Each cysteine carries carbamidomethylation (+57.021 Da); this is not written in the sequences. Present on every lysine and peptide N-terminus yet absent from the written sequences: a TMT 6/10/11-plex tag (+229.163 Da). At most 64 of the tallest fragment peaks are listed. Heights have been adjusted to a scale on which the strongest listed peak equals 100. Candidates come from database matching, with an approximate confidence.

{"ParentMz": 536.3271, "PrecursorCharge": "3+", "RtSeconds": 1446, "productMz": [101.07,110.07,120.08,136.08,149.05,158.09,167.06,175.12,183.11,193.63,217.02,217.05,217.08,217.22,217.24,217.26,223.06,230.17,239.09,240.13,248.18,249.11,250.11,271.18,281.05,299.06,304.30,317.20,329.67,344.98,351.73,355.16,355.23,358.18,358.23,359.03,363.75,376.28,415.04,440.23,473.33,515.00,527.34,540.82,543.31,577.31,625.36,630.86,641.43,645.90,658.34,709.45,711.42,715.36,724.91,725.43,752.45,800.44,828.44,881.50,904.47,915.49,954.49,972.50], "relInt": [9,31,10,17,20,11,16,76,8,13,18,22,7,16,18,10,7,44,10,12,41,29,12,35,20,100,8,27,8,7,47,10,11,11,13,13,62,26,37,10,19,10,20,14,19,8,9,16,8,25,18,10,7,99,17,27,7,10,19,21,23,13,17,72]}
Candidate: SPLPQEPPRK - 0.90
Modifications: only the fixed ones; Theoretical neutral mass: 1605.9608 Da; Share of listed intensity explained: 20%; Bond coverage: 5 of 9
Fragment annotation:
immonium Q 101.07
intact tag 230.17
b1 317.20
y4-17^2 355.23
y4^2 363.75
y1 376.28
b3 527.34
y7^2 540.82
y9^2 645.90
y4-17 709.45
b5 752.45
b6 881.50

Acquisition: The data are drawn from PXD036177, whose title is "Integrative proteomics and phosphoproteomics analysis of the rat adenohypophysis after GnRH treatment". The sample comes from Rattus norvegicus. Sample details: material: adenohypophysis; multiplexed conditions: negative control and GnRH (gonadorelin) treated. Digestion enzyme: trypsin. Which instrument and fragmentation? Q Exactive HF and HCD.